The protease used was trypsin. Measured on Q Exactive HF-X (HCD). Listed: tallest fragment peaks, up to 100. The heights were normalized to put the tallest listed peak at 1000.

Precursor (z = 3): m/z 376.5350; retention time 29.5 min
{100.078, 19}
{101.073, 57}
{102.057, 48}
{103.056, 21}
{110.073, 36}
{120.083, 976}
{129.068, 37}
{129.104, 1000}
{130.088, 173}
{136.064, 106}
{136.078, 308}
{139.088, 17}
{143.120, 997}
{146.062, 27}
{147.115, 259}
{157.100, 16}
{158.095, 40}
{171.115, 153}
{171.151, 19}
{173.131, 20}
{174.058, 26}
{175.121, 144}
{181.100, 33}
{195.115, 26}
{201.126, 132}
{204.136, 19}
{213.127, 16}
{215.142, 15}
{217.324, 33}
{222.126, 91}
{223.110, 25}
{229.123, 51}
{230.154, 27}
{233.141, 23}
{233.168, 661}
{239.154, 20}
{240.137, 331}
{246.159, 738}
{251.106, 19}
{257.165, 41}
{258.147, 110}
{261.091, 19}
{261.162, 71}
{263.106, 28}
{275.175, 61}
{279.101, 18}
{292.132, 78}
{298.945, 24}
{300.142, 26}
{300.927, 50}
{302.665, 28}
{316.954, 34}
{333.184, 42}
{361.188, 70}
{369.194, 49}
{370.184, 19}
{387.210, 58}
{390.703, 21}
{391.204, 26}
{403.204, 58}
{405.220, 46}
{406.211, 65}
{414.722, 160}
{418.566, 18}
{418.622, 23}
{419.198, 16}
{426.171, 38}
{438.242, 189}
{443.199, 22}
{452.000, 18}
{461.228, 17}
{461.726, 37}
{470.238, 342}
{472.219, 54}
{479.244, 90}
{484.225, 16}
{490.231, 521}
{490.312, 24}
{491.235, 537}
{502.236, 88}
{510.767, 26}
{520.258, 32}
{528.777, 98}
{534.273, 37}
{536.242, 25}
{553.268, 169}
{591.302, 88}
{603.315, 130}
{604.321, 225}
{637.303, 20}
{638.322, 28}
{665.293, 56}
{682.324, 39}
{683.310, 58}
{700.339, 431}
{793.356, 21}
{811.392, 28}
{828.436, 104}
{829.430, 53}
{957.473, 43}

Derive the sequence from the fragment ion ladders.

For the precursor at m/z 376.5350 in charge state 3+, the neutral mass is 1126.583 Da.

With water plus a proton (19.018) as the starting point, the y ladder from the C-terminus reads:
y1 147.115: +128.097 = K
y2 275.175: +128.060 = Q
y3 438.242: +163.067 = Y
y4 553.268: +115.026 = D
y5 700.339: +147.071 = F
y6 828.436: +128.097 = K
y7 957.473: +129.037 = E
Remaining mass between the last y ion and MH+: 170.12 = a gap (could be A + V, or G + L/I, in either order)

These steps get as far as {170.12}EKFDYQK, leaving the gaps open.

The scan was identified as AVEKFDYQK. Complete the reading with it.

170.12: AV, 170.106 by calculation
Whole peptide: calculated 1126.566 Da, measured 1126.583.

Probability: 0.99
Explained peaks: 147.115 (y1 +K), 275.175 (y2 +Q), 438.242 (y3 +Y), 553.268 (y4 +D), 700.339 (y5 +F), 828.436 (y6 +K), 414.722 (y6^2), 957.473 (y7 +E), 479.244 (y7^2), 528.777 (y8^2 +V), 171.115 (b2 +AV), 129.104 (y1-H2O), 130.088 (y1-NH3), 257.165 (y2-H2O), 258.147 (y2-NH3), 536.242 (y4-NH3), 682.324 (y5-H2O), 683.310 (y5-NH3), 406.211 (y6-NH3^2), 470.238 (y7-H2O^2), 143.120 (a2), 201.126 (int VE-CO), 229.123 (int VE), 251.106 (int DY-CO), 263.106 (int FD), 279.101 (int DY), 292.132 (int YQ), 387.210 (int EKF-H2O), 391.204 (int KFD), 405.220 (int EKF), 426.171 (int FDY), 101.073 (imm Q), 102.057 (imm E), 120.083 (imm F), 136.078 (imm Y)